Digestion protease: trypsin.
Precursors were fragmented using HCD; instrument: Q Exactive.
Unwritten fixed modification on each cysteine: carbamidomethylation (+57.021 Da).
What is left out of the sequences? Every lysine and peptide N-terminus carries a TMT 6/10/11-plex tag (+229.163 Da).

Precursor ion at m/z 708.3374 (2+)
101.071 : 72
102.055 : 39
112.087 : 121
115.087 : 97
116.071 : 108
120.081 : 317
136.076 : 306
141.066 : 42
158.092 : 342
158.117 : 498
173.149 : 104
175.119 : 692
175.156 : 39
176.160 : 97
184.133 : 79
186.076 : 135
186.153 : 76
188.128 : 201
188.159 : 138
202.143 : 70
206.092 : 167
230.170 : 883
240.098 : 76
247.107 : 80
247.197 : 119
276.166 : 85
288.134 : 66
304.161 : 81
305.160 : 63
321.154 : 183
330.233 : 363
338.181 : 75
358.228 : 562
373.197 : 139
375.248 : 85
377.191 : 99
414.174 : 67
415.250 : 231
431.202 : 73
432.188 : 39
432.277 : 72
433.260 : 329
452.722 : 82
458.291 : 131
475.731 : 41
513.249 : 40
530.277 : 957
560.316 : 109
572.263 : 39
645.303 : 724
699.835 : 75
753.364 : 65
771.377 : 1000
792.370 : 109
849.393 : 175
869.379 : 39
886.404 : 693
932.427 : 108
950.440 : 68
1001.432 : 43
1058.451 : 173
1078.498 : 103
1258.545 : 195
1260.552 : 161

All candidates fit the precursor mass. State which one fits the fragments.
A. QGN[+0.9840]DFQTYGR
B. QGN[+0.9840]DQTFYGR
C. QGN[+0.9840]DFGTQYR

QGN[+0.9840]DFGTQYR (C).

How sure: fairly high
Annotation:
- Imm-Q, 101.071
- Imm-R-NH3, 112.087
- Imm-F, 120.081
- Imm-Y, 136.076
- y1-NH3, 158.092
- y1, 175.119
- cleaved tag, 230.170
- y2-NH3, 321.154
- a1, 330.233
- y2, 338.181
- b1, 358.228
- y6-H2O++, 377.191
- b2, 415.250
- b3-NH3, 513.249
- b3, 530.277
- b4, 645.303
- y6-H2O, 753.364
- y6, 771.377
- b5, 792.370
- b6, 849.393
- y7-NH3, 869.379
- y7, 886.404
- b7-H2O, 932.427
- b7, 950.440
- y8, 1001.432
- y9, 1058.451
- b8, 1078.498